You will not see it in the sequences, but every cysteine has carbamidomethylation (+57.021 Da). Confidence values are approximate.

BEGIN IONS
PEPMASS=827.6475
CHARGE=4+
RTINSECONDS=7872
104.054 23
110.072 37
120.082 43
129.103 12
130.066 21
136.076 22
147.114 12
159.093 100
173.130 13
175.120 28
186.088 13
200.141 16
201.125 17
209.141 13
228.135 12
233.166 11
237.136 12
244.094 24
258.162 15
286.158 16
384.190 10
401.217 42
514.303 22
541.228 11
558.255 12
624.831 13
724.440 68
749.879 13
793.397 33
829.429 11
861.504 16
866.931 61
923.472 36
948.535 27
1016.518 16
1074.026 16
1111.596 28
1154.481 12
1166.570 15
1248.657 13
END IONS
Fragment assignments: imm. M at 104.054, imm. H at 110.072, imm. F at 120.082, imm. Y at 136.076, imm. W at 159.093, a2 at 173.130, y1 at 175.120, int(NA) at 186.088, int(NL-CO) at 200.141, b2 at 201.125, int(NL) at 228.135, int(NE) at 244.094, y3-NH3 at 384.190, y3 at 401.217, y4 at 514.303, b5-NH3 at 541.228, b5 at 558.255, y10++ at 624.831, y6 at 724.440, y12++ at 749.879, y13++ at 793.397, y7 at 861.504, y14++ at 866.931, y15++ at 923.472, y8 at 948.535, y16++ at 1016.518, y17++ at 1074.026, y9 at 1111.596, y19++ at 1166.570, y10 at 1248.657
Peptide: LSNENLSSMNADWLFSSYHYSHPILPER, almost certain, 99%
Modifications: none
Molecular formula: C148H215N39O46S
Precursor mass error: +6.2 ppm
Explained intensity: 86%
Bond coverage: 17 of 27
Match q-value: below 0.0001
From protein: CAAX prenyl protease (STE24, A0A1D8PL01)
Location: 402-429
Taxon: Candida albicans
Neutral mass: 3306.561 Da

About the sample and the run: The sample was prepared from Candida albicans. Experimental condition: material: isolated mitochondria; extract: FASP trypsin digest. Digestion of the proteins employed trypsin. Recorded with HCD fragmentation (instrument: LTQ Orbitrap Elite).